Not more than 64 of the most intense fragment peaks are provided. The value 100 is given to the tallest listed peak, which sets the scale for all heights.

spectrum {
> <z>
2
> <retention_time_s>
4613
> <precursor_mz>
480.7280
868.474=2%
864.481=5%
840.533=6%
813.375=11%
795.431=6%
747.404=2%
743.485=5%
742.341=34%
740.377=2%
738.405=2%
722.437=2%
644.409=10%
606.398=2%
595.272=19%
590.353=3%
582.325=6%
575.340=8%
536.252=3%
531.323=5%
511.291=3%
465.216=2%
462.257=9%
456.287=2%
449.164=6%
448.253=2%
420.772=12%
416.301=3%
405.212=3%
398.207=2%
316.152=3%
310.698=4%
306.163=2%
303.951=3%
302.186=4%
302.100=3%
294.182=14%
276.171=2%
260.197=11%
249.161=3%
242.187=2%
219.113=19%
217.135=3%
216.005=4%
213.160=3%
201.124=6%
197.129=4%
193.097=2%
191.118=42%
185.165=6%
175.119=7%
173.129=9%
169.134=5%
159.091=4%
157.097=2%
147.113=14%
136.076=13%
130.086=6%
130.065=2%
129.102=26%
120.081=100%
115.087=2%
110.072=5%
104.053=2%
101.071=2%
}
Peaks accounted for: {"F immonium": 120.081, "a(2)": 191.118, "y(6)": 742.341, "y(1)-H2O": 129.102, "b(2)": 219.113, "y(1)": 147.113, "y(2)": 294.182, "y(7)": 813.375, "y(1)-NH3": 130.086, "M immonium": 104.053, "y(2)-H2O": 276.171}
Best candidate: FADTMTFK
Confidence: 90%
Elemental formula: C44H65N9O13S
Mass error: -0.8 ppm
Matched intensity: 52%
Backbone bonds with an ion: 4 of 7
Source protein: UDP-glucuronosyltransferase (Ugt1a8, D3Z748)
Protein's organism: Mus musculus
Residues whose order the peaks leave open: D3-T6
Further peaks fit a co-eluting peptide: KKFPFGYISDLK/3 at m/z 481.61, with y(2) 260.197, y(4) 462.257, y(5) 575.340, y(6) 738.405, y(7) 795.431, b(7) 868.474

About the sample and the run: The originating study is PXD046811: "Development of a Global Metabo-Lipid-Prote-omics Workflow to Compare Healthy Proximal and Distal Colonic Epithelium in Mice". Sampled organism(s): Mus musculus. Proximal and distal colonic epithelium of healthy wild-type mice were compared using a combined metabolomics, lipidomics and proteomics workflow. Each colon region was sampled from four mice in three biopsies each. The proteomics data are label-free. Sample details: genotype: wild type; health: healthy. The protease used was trypsin. The mass spectrometer used was Q Exactive HF-X, with HCD as the fragmentation method.